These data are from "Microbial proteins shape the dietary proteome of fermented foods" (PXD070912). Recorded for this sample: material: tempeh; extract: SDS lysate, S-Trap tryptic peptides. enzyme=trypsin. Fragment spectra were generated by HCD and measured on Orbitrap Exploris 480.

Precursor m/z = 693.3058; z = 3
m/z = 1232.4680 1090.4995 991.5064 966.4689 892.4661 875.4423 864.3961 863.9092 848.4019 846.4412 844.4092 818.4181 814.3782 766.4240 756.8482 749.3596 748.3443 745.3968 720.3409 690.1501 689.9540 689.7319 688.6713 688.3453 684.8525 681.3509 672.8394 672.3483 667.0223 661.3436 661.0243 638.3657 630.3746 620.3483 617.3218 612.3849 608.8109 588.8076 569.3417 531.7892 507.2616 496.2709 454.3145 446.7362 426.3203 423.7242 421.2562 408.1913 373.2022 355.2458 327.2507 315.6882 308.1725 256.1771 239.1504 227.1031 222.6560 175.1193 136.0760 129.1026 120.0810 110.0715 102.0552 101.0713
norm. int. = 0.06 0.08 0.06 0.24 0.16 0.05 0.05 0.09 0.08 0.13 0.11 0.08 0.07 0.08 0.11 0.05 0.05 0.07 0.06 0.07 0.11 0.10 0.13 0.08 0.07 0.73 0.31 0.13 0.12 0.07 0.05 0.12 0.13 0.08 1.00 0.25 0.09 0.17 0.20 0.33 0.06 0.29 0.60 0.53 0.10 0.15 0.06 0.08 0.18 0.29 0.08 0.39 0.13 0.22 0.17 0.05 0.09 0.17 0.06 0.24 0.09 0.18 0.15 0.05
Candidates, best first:
1. C[Pyro-carbamidomethyl]KETEVEEEDPELVTC[Carbamidomethyl]K (prob. 35%)
Neutral mass: 2076.896 Da
Explained peaks:
immonium E 102.0552
y1-H2O 129.1026
y3 408.1913
y7²⁺ 423.7242
y4 507.2616
y5 620.3483
y7 846.4412
y9 1090.4995
b10 1232.4680